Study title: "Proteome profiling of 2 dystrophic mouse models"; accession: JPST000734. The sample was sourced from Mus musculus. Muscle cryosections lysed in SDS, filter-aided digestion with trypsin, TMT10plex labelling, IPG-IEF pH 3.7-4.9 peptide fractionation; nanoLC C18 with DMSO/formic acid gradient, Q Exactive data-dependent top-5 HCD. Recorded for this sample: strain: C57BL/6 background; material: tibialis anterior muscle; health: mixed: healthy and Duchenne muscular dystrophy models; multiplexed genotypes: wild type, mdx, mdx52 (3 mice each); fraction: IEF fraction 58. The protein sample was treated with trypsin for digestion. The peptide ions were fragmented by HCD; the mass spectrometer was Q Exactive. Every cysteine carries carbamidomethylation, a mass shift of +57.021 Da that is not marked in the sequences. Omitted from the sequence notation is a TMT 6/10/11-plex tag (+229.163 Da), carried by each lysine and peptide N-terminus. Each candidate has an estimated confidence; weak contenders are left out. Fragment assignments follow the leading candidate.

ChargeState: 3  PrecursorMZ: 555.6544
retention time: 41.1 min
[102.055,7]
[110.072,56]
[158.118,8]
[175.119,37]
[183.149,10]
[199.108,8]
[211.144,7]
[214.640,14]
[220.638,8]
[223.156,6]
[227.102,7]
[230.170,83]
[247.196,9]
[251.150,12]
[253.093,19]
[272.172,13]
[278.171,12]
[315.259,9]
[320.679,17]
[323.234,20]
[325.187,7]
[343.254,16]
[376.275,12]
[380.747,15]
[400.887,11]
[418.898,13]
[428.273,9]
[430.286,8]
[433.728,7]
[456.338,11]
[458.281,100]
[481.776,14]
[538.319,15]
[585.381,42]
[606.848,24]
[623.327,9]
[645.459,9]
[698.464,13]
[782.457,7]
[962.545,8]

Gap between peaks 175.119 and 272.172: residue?
Subtraction gives 97.053, which matches the residue mass of proline (P) (97.053).

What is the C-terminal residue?
Residue: arginine (R).

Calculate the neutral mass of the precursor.
From (m/z − 1.00728) × 3 we get 1663.941 Da.

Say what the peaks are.
102.055	E immonium
175.119	y1
214.640	y3++
230.170	intact tag
272.172	y2
315.259	a1
320.679	y5++
343.254	b1
428.273	y3
433.728	y7++
456.338	b2
585.381	b3
623.327	y5-NH3
698.464	b4

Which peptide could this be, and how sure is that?
1) ILELTPEPDRPR - 99%

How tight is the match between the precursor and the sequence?
theoretical_mz=555.6559; error=-2.8 ppm.